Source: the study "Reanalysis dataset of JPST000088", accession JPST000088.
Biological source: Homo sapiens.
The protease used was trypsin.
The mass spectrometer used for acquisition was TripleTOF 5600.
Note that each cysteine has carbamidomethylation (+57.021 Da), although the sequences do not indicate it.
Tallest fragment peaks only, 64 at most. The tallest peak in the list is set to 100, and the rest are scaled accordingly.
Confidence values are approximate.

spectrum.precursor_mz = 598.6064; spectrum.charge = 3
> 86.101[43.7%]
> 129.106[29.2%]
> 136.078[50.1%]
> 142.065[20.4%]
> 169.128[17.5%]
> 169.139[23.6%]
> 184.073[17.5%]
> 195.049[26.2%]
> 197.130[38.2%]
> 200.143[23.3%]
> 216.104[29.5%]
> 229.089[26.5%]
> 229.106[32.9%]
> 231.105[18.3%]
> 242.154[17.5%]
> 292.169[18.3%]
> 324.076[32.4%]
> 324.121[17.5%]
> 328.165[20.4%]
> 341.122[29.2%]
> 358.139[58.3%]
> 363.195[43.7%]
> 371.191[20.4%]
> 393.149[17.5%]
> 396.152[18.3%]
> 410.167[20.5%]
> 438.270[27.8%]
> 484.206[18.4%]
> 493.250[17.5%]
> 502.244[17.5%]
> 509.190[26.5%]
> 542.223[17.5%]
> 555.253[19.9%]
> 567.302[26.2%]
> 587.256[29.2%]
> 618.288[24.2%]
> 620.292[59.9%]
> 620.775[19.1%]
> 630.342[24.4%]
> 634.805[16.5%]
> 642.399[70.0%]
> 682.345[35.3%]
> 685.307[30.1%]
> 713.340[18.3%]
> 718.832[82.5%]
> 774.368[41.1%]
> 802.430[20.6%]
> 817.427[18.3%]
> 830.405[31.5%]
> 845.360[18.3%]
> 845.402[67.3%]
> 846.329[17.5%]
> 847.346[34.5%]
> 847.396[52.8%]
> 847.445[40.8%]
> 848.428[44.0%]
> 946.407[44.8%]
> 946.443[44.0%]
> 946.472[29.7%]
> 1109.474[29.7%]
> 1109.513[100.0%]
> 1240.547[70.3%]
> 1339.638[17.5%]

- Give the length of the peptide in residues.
  Its length is 14 residues.

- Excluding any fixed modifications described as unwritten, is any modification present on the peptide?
  No, none to report.

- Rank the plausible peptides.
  {"NNEPVMYTYDEYKK": "confident, 99%"}

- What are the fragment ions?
  438.270 (y3 +YKK); 567.302 (y4 +E); 682.345 (y5 +D); 845.402 (y6 +Y); 946.443 (y7 +T); 1109.513 (y8 +Y); 555.253 (y8^2+); 1240.547 (y9 +M); 620.775 (y9^2+); 1339.638 (y10 +V); 718.832 (y11^2+ +P); 358.139 (b3 +NNE); 685.307 (b6 +PVM); 774.368 (y12-H2O^2+); 509.190 (TYDE internal); 136.078 (imm(Y))